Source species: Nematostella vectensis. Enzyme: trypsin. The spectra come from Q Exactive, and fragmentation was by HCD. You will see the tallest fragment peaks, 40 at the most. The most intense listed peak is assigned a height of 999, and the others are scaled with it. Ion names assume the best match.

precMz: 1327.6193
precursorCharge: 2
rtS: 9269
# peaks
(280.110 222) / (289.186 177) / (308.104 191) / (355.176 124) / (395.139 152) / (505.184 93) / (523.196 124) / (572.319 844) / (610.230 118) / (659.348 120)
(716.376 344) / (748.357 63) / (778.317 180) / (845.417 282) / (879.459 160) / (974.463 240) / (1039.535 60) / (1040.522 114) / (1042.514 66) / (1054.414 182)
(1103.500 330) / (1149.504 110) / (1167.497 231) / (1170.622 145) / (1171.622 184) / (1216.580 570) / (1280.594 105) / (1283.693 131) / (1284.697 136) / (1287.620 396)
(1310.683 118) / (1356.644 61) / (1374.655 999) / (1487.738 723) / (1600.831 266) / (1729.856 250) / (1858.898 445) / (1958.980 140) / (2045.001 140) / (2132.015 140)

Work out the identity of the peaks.
ion	m/z
y13	1374.66
y5	572.32
y14	1487.74
y11	1216.58
y17	1858.90
y12	1287.62
y7	716.38
y10	1103.50
y8	845.42
y15	1600.83
y16	1729.86
y9	974.46
b10	1167.50
a2	280.11
b2	308.10
b9	1054.41
b7-H2O	778.32
y3	289.19
b3	395.14
y19	2045.00
y20	2132.02
PWA internal	355.18
b4	523.20
y6	659.35
b5	610.23
b10-H2O	1149.50
b11	1280.59
b4-H2O	505.18
y13-H2O	1356.64

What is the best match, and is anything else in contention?
C[Carbamidomethyl]FSQSSVEEIISALEEEGSPWAAK, 99%

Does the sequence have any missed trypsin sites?
Missed sites: 0.

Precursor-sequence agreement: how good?
The calculated m/z comes out at 1327.6182, for an error of +0.9 ppm.